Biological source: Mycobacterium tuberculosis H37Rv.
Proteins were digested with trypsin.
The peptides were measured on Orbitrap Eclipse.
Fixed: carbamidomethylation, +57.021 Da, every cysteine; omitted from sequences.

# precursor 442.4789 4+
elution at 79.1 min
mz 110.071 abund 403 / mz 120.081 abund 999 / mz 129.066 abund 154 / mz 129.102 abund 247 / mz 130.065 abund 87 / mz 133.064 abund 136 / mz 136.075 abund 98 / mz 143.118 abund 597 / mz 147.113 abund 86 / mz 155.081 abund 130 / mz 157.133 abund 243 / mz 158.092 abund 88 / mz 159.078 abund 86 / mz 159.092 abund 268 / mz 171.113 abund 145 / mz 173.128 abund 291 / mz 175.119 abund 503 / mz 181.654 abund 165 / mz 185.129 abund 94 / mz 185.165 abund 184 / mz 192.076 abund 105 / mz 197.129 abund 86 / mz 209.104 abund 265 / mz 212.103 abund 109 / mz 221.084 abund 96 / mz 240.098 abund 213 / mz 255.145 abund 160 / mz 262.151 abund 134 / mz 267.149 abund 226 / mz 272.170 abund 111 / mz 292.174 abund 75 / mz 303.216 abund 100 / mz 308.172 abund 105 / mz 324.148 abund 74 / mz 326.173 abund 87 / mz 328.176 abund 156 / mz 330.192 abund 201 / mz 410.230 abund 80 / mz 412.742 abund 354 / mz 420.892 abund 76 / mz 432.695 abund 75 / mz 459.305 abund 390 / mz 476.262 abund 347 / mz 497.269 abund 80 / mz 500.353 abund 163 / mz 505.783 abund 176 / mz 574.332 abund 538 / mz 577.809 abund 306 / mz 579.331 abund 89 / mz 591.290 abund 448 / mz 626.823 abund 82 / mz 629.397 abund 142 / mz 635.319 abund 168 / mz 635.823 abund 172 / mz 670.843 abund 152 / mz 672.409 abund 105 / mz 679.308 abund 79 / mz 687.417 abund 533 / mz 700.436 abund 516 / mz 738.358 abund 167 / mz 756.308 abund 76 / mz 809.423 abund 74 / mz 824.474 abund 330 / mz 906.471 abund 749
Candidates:
1) AVQQADGSWHIDGVKR: almost certain
Mods: none; Chemical formula: C76H119N25O24; Mass error: +0.3 ppm; Bonds covered: 11 of 15; Protein match: Broad-specificity linear acyl-CoA dehydrogenase FadE5 (fadE5, O53666); Location: 180-195; Protein's organism: Mycobacterium tuberculosis; Order not shown by the fragments: A1-V2, G7-S8, G13-V14
Fragment annotation:
mz 110.071 abund 403 immonium H / mz 120.081 abund 999 n/a / mz 129.066 abund 154 n/a / mz 129.102 abund 247 n/a / mz 130.065 abund 87 n/a / mz 133.064 abund 136 n/a / mz 136.075 abund 98 n/a / mz 143.118 abund 597 a2 / mz 147.113 abund 86 n/a / mz 155.081 abund 130 n/a / mz 157.133 abund 243 n/a / mz 158.092 abund 88 y1-NH3 / mz 159.078 abund 86 n/a / mz 159.092 abund 268 immonium W / mz 171.113 abund 145 b2 / mz 173.128 abund 291 n/a / mz 175.119 abund 503 y1 / mz 181.654 abund 165 n/a / mz 185.129 abund 94 n/a / mz 185.165 abund 184 n/a / mz 192.076 abund 105 n/a / mz 197.129 abund 86 n/a / mz 209.104 abund 265 n/a / mz 212.103 abund 109 n/a / mz 221.084 abund 96 n/a / mz 240.098 abund 213 n/a / mz 255.145 abund 160 n/a / mz 262.151 abund 134 n/a / mz 267.149 abund 226 n/a / mz 272.170 abund 111 n/a / mz 292.174 abund 75 n/a / mz 303.216 abund 100 y2 / mz 308.172 abund 105 n/a / mz 324.148 abund 74 n/a / mz 326.173 abund 87 n/a / mz 328.176 abund 156 n/a / mz 330.192 abund 201 n/a / mz 410.230 abund 80 n/a / mz 412.742 abund 354 y7^2 / mz 420.892 abund 76 n/a / mz 432.695 abund 75 n/a / mz 459.305 abund 390 y4 / mz 476.262 abund 347 n/a / mz 497.269 abund 80 y8-NH3^2 / mz 500.353 abund 163 n/a / mz 505.783 abund 176 y8^2 / mz 574.332 abund 538 y5 / mz 577.809 abund 306 y10^2 / mz 579.331 abund 89 n/a / mz 591.290 abund 448 n/a / mz 626.823 abund 82 n/a / mz 629.397 abund 142 n/a / mz 635.319 abund 168 y11^2 / mz 635.823 abund 172 y11^2 M+1 / mz 670.843 abund 152 y12^2 / mz 672.409 abund 105 n/a / mz 679.308 abund 79 n/a / mz 687.417 abund 533 y6 / mz 700.436 abund 516 n/a / mz 738.358 abund 167 n/a / mz 756.308 abund 76 n/a / mz 809.423 abund 74 n/a / mz 824.474 abund 330 y7 / mz 906.471 abund 749 n/a